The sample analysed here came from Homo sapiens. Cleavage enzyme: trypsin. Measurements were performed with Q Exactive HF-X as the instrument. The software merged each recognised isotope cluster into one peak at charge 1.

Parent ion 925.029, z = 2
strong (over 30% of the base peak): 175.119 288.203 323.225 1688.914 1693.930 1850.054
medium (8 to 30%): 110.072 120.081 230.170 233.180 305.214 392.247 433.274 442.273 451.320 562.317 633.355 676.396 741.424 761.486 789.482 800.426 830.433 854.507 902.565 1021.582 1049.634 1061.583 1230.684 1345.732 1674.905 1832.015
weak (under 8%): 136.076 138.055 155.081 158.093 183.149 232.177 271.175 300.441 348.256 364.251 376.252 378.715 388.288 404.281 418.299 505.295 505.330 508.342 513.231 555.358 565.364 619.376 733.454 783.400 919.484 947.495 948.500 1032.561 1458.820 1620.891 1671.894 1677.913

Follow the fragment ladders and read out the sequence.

From precursor m/z 925.029 and charge 2+, the neutral mass comes to 1848.043 Da.

y-ion ladder, read starting at the C-terminus, from H2O plus a proton (19.018):
y1 175.119: +156.101 = R
y2 288.203: +113.084 = L/I
y ion 800.426: +512.223 = a gap, not read here
y ion 947.495: +147.069 = F
y ion 1230.684: +283.189 = a gap, not read here
Subtracting the last y ion from MH+: 618.37 = a gap, not read here

Reading the b ions from the N-terminus, with a proton (1.007) as the start:
b1 392.247: +391.240 = S with the terminal +304.21
b2 505.330: +113.083 = L/I
b3 619.376: +114.046 = N
b4 676.396: +57.020 = G
b5 789.482: +113.086 = L/I
b6 902.565: +113.083 = L/I
b7 1049.634: +147.069 = F

These steps get as far as (tmtpro)-SLNGLLF[gap 512.223]LR, leaving the gaps open. Each L may be isoleucine.

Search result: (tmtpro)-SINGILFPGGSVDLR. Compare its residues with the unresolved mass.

512.223 = PGGSVD (calculated 512.223)
Whole peptide: calculated 1848.043 Da, measured 1848.043.

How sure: 99%
Peak annotations:
120.08	imm. F
158.09	y1-NH3
175.12	y1
271.18	y2-NH3
288.20	y2
305.21	intact tag
364.25	a1
392.25	b1
505.33	b2
513.23	internal PGGSVD
619.38	b3
676.40	b4
761.49	a5
783.40	y8-NH3
789.48	b5
800.43	y8
902.57	b6
947.50	y9
1049.63	b7
1230.68	y12